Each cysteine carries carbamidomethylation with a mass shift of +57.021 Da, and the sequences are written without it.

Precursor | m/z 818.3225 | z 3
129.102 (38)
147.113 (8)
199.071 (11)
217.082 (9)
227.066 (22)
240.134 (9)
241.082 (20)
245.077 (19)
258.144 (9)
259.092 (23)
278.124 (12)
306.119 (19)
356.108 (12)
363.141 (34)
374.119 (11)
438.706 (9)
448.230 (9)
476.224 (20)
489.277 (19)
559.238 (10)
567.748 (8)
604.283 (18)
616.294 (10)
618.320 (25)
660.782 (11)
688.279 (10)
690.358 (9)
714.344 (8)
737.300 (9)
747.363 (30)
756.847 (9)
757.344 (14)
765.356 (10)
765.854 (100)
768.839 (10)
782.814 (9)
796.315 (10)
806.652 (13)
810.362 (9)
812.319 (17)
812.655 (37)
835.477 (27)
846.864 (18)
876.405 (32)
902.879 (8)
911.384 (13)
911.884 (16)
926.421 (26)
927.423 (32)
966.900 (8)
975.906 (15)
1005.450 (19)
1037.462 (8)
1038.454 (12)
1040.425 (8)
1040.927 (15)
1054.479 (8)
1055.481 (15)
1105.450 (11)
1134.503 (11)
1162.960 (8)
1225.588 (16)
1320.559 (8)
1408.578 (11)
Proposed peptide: EDEEEEKEDGEEEEEEGREK (99%)
Mods: none; Calculated monoisotopic mass: 2451.9521 Da; Precursor error: -2.6 ppm; Intensity explained: 44%; Bonds covered: 14 of 19; Species: Bos taurus
Ion assignments:
129.102,y1-H2O
147.113,y1
217.082,a2
227.066,b2-H2O
245.077,b2
258.144,y2-H2O
356.108,b3-H2O
374.119,b3
438.706,y7 2+
489.277,y4
559.238,y9-NH3 2+
567.748,y9 2+
618.320,y5
660.782,y11 2+
747.363,y6
782.814,y13 2+
812.319,precursor-H2O 3+
812.655,precursor-NH3 3+
846.864,y14 2+
876.405,y7
902.879,y15-NH3 2+
911.384,y15 2+
911.884,y15 2+ 13C
966.900,y16-H2O 2+
975.906,y16 2+
1005.450,y8
1040.425,y17 2+
1040.927,y17 2+ 13C
1320.559,y11

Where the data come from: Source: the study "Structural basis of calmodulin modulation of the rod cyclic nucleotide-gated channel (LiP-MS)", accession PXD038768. Derived from Bos taurus. Sample conditions: material: rod outer segment membranes. Digested with trypsin. Precursors were fragmented using HCD; instrument: Orbitrap Exploris 480.